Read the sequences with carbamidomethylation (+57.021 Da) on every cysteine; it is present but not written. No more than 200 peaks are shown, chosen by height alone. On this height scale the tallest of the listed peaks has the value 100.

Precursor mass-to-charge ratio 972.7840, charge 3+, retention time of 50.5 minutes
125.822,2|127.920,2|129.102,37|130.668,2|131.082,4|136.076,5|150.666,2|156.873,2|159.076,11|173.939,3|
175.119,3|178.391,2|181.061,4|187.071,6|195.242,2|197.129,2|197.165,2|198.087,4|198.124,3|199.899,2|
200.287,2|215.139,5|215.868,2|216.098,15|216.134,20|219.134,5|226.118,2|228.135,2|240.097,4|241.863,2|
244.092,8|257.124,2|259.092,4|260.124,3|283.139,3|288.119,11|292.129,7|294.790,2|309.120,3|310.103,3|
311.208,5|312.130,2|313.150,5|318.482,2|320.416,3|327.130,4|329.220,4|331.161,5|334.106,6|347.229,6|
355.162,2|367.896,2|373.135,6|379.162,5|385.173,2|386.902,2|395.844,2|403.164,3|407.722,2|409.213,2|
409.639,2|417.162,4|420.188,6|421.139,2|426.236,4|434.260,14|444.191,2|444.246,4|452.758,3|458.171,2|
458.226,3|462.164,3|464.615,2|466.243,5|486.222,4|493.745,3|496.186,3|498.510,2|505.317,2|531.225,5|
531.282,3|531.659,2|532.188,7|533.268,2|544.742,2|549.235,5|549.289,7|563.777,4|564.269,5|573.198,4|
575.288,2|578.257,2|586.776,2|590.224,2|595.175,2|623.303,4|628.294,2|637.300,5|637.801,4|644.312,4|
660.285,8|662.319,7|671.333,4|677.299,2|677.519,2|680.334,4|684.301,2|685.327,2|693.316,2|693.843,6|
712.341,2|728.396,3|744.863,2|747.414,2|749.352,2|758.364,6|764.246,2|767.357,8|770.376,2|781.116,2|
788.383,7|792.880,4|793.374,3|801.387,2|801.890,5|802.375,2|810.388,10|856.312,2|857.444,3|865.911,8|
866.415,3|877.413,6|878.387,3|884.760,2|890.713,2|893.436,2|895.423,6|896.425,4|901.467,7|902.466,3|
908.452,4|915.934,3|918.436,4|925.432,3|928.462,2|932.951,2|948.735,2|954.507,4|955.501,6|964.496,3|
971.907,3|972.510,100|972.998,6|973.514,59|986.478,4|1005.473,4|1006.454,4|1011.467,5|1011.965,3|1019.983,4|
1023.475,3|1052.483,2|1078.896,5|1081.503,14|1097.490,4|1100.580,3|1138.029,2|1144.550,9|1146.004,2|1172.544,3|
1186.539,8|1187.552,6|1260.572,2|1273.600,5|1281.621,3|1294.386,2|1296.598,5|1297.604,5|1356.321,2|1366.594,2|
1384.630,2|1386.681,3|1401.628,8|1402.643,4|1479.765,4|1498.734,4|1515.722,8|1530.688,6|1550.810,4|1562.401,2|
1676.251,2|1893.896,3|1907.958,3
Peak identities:
219.134 → y(2)
347.229 → y(3)
434.260 → y(4)
549.289 → y(5)
680.334 → y(6)
767.357 → y(7)
895.423 → y(8)
1023.475 → y(9)
1186.539 → y(10)
1401.628 → y(12)
1530.688 → y(13)
159.076 → b(2)
288.119 → b(3)
417.162 → b(4)
532.188 → b(5)
660.285 → b(6)
788.383 → b(7)
901.467 → b(8)
1144.550 → b(10)
1273.600 → b(11)
637.300 → b(11)^2
1386.681 → b(12)
693.843 → b(12)^2
1515.722 → b(13)
758.364 → b(13)^2
801.890 → b(14)^2
865.911 → b(15)^2
1893.896 → b(16)
1011.467 → b(17)^2
329.220 → y(3)-H2O
531.282 → y(5)-H2O
662.319 → y(6)-H2O
749.352 → y(7)-H2O
877.413 → y(8)-H2O
878.387 → y(8)-NH3
1005.473 → y(9)-H2O
1006.454 → y(9)-NH3
1296.598 → y(11)-H2O
1384.630 → y(12)-NH3
770.376 → b(7)-H2O
563.777 → b(10)-H2O^2
564.269 → b(10)-NH3^2
628.294 → b(11)-H2O^2
685.327 → b(12)-NH3^2
792.880 → b(14)-H2O^2
131.082 → a(2)
260.124 → a(3)
187.071 → int. GE
198.087 → int. SQ-H2O
198.124 → int. SK-H2O
216.098 → int. SQ
216.134 → int. SK
228.135 → int. IN
244.092 → int. NE
257.124 → int. QQ
259.092 → int. EE
292.129 → int. QY
313.150 → int. DSK-H2O
331.161 → int. DSK
334.106 → int. SMD
373.135 → int. NEE
379.162 → int. SQY
420.188 → int. QYQ
421.139 → int. SMDS
444.246 → int. DSKL
458.226 → int. LESQ
462.164 → int. QSMD
486.222 → int. INEE
136.076 → Imm-Y
637.801 → b(11)^2+i
866.415 → b(15)^2+i
896.425 → y(8)+i
902.466 → b(8)+i
1011.965 → b(17)^2+i
1187.552 → y(10)+i
1297.604 → y(11)-H2O+i
1402.643 → y(12)+i
Top candidate: TGEEDKKINEELESQYQQSMDSKLS
Reliability: 0.99
Mods: none
Calculated mass: 2915.3342 Da
Mass error: -1.4 ppm
Species: Homo sapiens
Order taken from the database: T1-G2, N9-E10, L24-S25

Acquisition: Organism of origin: Homo sapiens. Sample details: clinical group: histologically normal; time: fetal; material: ovary; extract: basic reversed-phase peptide fractionation; method: basic reversed-phase fractionation, LTQ Orbitrap Elite; fraction: 17. Fragmented by HCD.